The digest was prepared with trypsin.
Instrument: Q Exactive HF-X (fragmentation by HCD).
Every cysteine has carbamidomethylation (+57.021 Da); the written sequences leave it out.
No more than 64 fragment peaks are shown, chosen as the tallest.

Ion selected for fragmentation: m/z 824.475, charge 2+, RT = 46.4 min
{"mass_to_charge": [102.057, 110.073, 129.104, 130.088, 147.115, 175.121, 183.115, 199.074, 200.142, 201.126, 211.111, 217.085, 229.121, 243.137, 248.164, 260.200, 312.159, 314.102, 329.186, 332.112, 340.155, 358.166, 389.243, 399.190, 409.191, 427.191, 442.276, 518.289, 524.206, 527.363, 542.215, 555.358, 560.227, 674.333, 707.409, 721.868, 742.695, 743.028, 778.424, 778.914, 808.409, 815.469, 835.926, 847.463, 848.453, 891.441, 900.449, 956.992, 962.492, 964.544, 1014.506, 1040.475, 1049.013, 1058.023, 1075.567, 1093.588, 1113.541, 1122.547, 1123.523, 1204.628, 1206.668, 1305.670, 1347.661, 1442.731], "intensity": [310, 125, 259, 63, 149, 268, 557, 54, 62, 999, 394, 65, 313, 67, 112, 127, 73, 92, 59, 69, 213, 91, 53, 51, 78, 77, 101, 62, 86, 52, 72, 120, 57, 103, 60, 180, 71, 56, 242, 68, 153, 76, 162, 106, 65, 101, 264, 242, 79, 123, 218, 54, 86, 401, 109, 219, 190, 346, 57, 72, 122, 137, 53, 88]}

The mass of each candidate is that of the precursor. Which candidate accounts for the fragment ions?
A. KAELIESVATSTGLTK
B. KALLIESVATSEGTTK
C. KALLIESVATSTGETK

A, which is KAELIESVATSTGLTK.

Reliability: 0.99
Peaks accounted for: 183.115 b2-NH3; 102.057 Imm-E; 129.104 y1-H2O; 1093.588 y11; 147.115 y1; 964.544 y10; 1206.668 y12; 555.358 b5; 248.164 y2; 442.276 b4; 815.469 parent-H2O^2; 312.159 b3-NH3; 130.088 y1-NH3; 200.142 b2; 707.409 y7; 329.186 b3; 527.363 a5